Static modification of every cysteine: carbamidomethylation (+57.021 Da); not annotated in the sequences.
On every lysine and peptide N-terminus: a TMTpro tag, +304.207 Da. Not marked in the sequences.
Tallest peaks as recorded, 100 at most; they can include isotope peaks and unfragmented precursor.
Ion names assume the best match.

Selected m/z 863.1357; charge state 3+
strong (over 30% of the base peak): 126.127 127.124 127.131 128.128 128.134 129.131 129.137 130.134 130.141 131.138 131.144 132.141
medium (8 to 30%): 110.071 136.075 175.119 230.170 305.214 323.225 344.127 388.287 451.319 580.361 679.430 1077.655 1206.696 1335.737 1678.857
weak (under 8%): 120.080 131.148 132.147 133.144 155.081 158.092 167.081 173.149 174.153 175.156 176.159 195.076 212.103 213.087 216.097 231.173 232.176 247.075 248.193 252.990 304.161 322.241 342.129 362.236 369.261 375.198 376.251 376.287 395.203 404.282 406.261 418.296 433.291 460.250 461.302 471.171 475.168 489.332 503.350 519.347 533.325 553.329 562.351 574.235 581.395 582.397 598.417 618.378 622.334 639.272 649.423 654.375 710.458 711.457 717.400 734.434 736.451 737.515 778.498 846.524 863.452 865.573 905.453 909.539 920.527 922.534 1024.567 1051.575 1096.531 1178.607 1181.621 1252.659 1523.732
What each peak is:
451.319 y1
580.361 y2
679.430 y3
778.498 y4
909.539 y5
1024.567 y6
1252.659 y8
737.515 b1
369.261 b1 2+
865.573 b2
433.291 b2 2+
1077.655 b4
1206.696 b5
1335.737 b6
1678.857 b9
905.453 b10 2+
562.351 y2-H2O
342.129 PDE internal
344.127 PMD internal
471.171 PDEE internal
475.168 PMDM internal
574.235 PMDMV internal
305.214 intact tag
126.127 reporter
127.124 reporter
127.131 reporter
128.128 reporter
128.134 reporter
129.131 reporter
129.137 reporter
130.134 reporter
130.141 reporter
131.138 reporter
131.144 reporter
131.148 reporter
132.141 reporter
132.147 reporter
133.144 reporter
Best candidate: KQPDEEPMDMVVEK
Posterior probability: 99%
Modified residues: only the fixed ones | Formula: C94[13C]21H190N20[15N]6O35S2 | Calculated monoisotopic mass: 2586.3855 Da | Mass error: -0.1 ppm | Matched intensity: 82% | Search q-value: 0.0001 | Protein: Protein O-GlcNAcase (Oga, Q9EQQ9) | Residues: 458-471 | Organism: Mus musculus | Residues the ladder does not order: P3-D4, P7-M8

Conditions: Sampled organism(s): Mus musculus. Conditions of this sample: material: chondrocytes; extract: total protein (unenriched); fraction: 10. The proteins had been digested by trypsin. Tandem mass spectra were obtained on Orbitrap Fusion Lumos.